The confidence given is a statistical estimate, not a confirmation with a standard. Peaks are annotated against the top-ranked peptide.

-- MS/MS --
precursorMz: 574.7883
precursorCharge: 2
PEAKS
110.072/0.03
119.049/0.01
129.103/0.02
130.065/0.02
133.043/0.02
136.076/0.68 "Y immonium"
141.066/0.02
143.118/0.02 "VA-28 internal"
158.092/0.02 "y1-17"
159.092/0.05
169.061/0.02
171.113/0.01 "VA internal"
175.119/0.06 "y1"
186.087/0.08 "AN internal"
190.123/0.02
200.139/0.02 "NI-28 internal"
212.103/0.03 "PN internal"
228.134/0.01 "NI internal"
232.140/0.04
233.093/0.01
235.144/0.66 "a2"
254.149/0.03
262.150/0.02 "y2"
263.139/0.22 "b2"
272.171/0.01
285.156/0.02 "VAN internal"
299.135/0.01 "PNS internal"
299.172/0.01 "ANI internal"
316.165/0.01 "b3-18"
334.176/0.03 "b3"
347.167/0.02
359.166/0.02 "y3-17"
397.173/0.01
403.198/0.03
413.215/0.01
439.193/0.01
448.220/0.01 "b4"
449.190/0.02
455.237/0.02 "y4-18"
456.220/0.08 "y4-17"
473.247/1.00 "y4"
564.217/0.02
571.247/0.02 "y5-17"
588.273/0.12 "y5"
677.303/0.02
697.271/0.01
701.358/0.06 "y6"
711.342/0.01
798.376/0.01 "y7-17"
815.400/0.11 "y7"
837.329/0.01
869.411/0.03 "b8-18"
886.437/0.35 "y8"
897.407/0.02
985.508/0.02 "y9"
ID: YVANIDPNSR
ID confidence: 0.99
Elemental formula: C49H77N15O17 | Backbone bonds with an ion: 8 of 9 | Protein: Thioredoxin domain-containing protein 17 (LOC118266698, A0A2H1VFA7) | Residues: 16-25 | Species: Spodoptera frugiperda | Measured neutral mass: 1147.562 Da | Order taken from the database: P7-N8

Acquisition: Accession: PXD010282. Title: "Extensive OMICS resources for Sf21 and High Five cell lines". The study covers Spodoptera frugiperda and Trichoplusia ni. Experimental condition: strain: Sf21; material: cells; extract: tryptic peptides, high pH reversed-phase prefractionated; method: MaxQuant Andromeda peak list, HCD FTMS. The digesting enzyme was trypsin. Fragments with a clear isotope pattern were recalculated as singly charged ions.